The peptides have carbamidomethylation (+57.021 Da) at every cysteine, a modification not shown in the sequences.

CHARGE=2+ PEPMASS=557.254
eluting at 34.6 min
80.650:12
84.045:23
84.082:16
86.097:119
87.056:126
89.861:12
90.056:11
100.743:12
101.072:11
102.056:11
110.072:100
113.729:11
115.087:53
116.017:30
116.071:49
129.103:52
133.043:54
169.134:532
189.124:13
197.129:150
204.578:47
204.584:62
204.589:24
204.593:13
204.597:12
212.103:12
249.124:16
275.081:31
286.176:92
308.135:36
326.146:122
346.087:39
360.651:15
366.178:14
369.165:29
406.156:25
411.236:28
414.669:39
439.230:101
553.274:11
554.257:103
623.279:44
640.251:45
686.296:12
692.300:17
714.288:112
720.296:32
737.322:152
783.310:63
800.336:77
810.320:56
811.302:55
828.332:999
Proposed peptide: TSHIDCNPVA (confident, 99%)
Mods: only the fixed ones
Monoisotopic mass: 1112.4921 Da
Explained intensity: 77%
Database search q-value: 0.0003
Explained peaks: 828.332 is b7 | 169.134 is int(PV-CO) | 197.129 is int(PV) | 87.056 is imm(N) | 326.146 is b3 | 86.097 is imm(L/I) | 714.288 is b6 | 554.257 is b5 | 439.230 is b4 | 110.072 is imm(H) | 286.176 is y3 | 800.336 is a7 | 810.320 is b7-H2O | 811.302 is b7-NH3 | 133.043 is imm(C(cam)) | 414.669 is b7++ | 308.135 is b3-H2O | 275.081 is int(CN) | 411.236 is a4 | 406.156 is b7-NH3++ | 366.178 is int(HID) | 189.124 is y2 | 686.296 is a6 | 212.103 is int(NP) | 90.056 is y1

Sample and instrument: Protein cleavage by trypsin. Instrument for these spectra: Q Exactive.